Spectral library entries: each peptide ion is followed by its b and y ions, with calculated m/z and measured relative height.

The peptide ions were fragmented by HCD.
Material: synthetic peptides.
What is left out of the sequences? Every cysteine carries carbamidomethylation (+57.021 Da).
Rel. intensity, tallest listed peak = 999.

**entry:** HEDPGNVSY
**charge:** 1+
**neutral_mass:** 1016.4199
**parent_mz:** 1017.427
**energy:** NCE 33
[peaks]
  267.109	480 = b2
  382.136	999 = b3
  479.188	40 = b4
  536.210	120 = b5
  636.299	569 = y6
  650.253	440 = b6
  749.321	350 = b7
  751.326	70 = y7
  836.353	90 = b8

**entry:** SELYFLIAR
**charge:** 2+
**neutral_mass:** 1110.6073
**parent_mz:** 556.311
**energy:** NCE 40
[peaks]
  175.119	330 = y1
  217.082	999 = b2
  246.156	130 = y2
  330.166	140 = b3
  359.240	160 = y3
  472.324	310 = y4
  619.393	749 = y5
  782.456	669 = y6
  895.540	350 = y7

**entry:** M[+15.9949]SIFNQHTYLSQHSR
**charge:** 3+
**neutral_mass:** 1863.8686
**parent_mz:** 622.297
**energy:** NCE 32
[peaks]
  175.119	90 = y1
  235.075	380 = b2
  262.151	110 = y2
  307.654	30 = y5^2+
  348.159	250 = b3
  364.196	30 = y6^2+
  399.210	160 = y3
  527.268	130 = y4
  564.781	280 = y9^2+
  614.300	500 = y5
  628.810	50 = y10^2+
  685.832	350 = y11^2+
  727.385	360 = y6
  759.366	999 = y12^2+
  815.908	360 = y13^2+
  859.424	270 = y14^2+
  890.448	410 = y7
  991.496	539 = y8
  1128.554	230 = y9
  1256.613	50 = y10
  1370.656	40 = y11

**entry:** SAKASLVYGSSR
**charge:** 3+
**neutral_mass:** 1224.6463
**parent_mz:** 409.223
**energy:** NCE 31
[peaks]
  136.073	759 = immonium Y
  159.076	20 = b2
  175.119	110 = y1
  262.151	50 = y2
  285.138	50 = y5^2+
  287.171	30 = b3
  349.183	130 = y3
  358.208	50 = b4
  406.204	949 = y4
  445.241	90 = b5
  558.325	430 = b6
  569.268	999 = y5
  657.393	120 = b7
  668.336	40 = y6

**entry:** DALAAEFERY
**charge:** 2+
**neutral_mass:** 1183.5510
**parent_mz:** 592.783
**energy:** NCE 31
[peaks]
  182.081	120 = y1
  187.071	509 = b2
  300.155	689 = b3
  338.182	120 = y2
  371.193	210 = b4
  407.690	10 = y6^2+
  442.230	50 = b5
  467.225	90 = y3
  499.751	20 = y8^2+
  571.272	20 = b6
  614.293	320 = y4
  743.336	410 = y5
  814.373	949 = y6
  885.410	999 = y7
  998.494	110 = y8

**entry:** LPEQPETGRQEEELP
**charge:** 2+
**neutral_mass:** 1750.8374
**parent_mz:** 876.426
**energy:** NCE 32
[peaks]
  211.144	110 = b2
  340.187	160 = b3
  468.245	200 = b4
  642.807	120 = y11^2+
  697.831	140 = b12^2+
  819.884	170 = y14^2+
  957.464	130 = y8
  1058.511	160 = y9
  1187.554	80 = y10
  1284.607	999 = y11
  1412.665	60 = y12
  1541.708	100 = y13